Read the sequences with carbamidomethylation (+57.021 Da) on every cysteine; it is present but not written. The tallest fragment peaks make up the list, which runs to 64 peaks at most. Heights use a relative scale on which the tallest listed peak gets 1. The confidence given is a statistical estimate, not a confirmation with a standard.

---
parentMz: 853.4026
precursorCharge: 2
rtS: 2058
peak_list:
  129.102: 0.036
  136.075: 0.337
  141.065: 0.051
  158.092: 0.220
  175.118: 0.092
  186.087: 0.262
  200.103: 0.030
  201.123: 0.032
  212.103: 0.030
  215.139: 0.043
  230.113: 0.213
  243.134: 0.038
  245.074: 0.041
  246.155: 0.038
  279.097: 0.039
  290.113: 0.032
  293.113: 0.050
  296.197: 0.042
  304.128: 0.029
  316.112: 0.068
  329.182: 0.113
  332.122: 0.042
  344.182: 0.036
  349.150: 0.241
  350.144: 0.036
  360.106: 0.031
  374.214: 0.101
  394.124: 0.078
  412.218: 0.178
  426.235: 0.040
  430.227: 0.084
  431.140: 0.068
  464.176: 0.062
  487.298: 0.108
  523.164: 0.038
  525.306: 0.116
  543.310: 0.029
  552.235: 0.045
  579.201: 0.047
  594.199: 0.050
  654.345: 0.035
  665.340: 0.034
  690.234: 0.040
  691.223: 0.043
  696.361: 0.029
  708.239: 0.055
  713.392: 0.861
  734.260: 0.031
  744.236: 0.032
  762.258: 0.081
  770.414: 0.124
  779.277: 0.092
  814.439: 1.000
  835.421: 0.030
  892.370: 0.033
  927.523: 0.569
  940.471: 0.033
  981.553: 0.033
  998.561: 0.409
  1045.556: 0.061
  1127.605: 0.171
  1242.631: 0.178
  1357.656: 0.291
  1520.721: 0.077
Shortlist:
1. NAYDDEAITPEIQAR [secure]
Error: -2.8 ppm
Share of listed intensity explained: 78%
Precursor neutral mass: 1704.791 Da
Residues whose order the peaks leave open: N1-A2, P10-E11
Peak annotations:
814.439	y7
713.392	y6
927.523	y8
998.561	y9
136.075	immonium Y
1357.656	y12
186.087	b2
349.150	b3
158.092	a2
1242.631	y11
1127.605	y10
487.298	y4
374.214	y3
779.277	b7
175.118	y1
762.258	b7-NH3
394.124	int(YDD)
1520.721	y13
316.112	int(DEA)
431.140	int(DDEA)
464.176	b4
708.239	b6
579.201	b5
215.139	int(IT)
691.223	b6-NH3
332.122	b3-NH3
690.234	b6-H2O
279.097	int(YD)
523.164	int(YDDE)
243.134	int(EI)
246.155	y2
892.370	b8
360.106	int(DDE)
200.103	int(QA)
696.361	y6-NH3

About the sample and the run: Digested with trypsin. MS2 fragmentation method: HCD.